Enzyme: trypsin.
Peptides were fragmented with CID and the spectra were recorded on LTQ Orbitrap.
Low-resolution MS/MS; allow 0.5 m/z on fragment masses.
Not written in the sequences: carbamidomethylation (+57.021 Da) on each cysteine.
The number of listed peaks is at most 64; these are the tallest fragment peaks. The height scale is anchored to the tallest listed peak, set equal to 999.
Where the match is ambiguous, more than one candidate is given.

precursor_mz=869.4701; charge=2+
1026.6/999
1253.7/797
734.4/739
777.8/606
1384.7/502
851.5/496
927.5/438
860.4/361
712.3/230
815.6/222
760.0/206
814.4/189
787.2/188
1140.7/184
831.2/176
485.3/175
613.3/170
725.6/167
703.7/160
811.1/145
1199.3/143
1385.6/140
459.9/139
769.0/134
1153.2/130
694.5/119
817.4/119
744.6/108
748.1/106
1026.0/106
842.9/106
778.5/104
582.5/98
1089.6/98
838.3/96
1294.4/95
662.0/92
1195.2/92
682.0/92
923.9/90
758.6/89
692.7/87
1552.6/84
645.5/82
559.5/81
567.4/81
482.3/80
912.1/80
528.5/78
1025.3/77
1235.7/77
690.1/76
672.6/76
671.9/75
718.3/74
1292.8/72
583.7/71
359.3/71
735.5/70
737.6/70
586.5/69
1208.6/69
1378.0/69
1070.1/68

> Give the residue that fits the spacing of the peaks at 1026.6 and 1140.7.
Spacing 114.1 -> asparagine (N), residue mass 114.0.

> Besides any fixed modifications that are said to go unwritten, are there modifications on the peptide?
No, there is none to report.

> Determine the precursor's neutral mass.
Take the m/z, subtract 1.00728, multiply what remains by 2, and you get 1736.926 Da.

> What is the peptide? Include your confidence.
GKLQGTQTLVNLMTSF, probability 0.99

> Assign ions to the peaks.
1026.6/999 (b10)
1253.7/797 (b12)
734.4/739 (unknown)
777.8/606 (unknown)
1384.7/502 (b13)
851.5/496 (unknown)
927.5/438 (b9)
860.4/361 (precursor-H2O²⁺)
712.3/230 (y6)
815.6/222 (unknown)
760.0/206 (unknown)
814.4/189 (b8)
787.2/188 (b15²⁺)
1140.7/184 (b11)
831.2/176 (unknown)
485.3/175 (y4)
613.3/170 (unknown)
725.6/167 (unknown)
703.7/160 (unknown)
811.1/145 (unknown)
1199.3/143 (unknown)
1385.6/140 (b13 M+1)
459.9/139 (unknown)
769.0/134 (unknown)
1153.2/130 (unknown)
694.5/119 (unknown)
817.4/119 (unknown)
744.6/108 (unknown)
748.1/106 (unknown)
1026.0/106 (unknown)
842.9/106 (unknown)
778.5/104 (unknown)
582.5/98 (unknown)
1089.6/98 (unknown)
838.3/96 (unknown)
1294.4/95 (unknown)
662.0/92 (unknown)
1195.2/92 (unknown)
682.0/92 (unknown)
923.9/90 (unknown)
758.6/89 (unknown)
692.7/87 (unknown)
1552.6/84 (unknown)
645.5/82 (unknown)
559.5/81 (unknown)
567.4/81 (b6-H2O)
482.3/80 (unknown)
912.1/80 (unknown)
528.5/78 (unknown)
1025.3/77 (unknown)
1235.7/77 (b12-H2O)
690.1/76 (unknown)
672.6/76 (unknown)
671.9/75 (unknown)
718.3/74 (unknown)
1292.8/72 (unknown)
583.7/71 (unknown)
359.3/71 (unknown)
735.5/70 (unknown)
737.6/70 (unknown)
586.5/69 (unknown)
1208.6/69 (unknown)
1378.0/69 (unknown)
1070.1/68 (unknown)

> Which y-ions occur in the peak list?
y4 and y6.